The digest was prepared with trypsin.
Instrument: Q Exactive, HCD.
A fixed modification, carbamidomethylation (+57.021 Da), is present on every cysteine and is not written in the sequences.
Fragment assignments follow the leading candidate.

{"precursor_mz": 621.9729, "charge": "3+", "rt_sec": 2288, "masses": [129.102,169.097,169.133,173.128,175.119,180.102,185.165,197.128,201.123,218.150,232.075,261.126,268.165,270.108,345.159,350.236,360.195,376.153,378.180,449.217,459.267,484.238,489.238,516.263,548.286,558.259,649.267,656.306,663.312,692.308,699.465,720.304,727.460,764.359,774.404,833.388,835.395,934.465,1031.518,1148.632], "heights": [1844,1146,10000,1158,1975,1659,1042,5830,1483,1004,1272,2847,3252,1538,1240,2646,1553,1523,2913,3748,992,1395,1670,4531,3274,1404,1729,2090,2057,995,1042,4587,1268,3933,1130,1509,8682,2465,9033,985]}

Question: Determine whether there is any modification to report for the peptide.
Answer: Yes. Modification entry: oxidation on M2.

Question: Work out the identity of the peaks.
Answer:
218.150 → y2
378.180 → y3
449.217 → y4
548.286 → y5
663.312 → y6
764.359 → y7
835.395 → y8
934.465 → y9
1031.518 → y10
516.263 → y10++
261.126 → b2
360.195 → b3
489.238 → b4
649.267 → b5
720.304 → b6
833.388 → b7
129.102 → y1-H2O
201.123 → y2-NH3
197.128 → b2-CH4SO
656.306 → b6-CH4SO
692.308 → a6
232.075 → int(CA)
268.165 → int(PVA)
345.159 → int(CAI)
376.153 → int(M[Oxidation]VE)
484.238 → int(PVATD)

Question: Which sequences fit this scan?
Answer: LM[Oxidation]VECAIPVATDVACAK - 0.99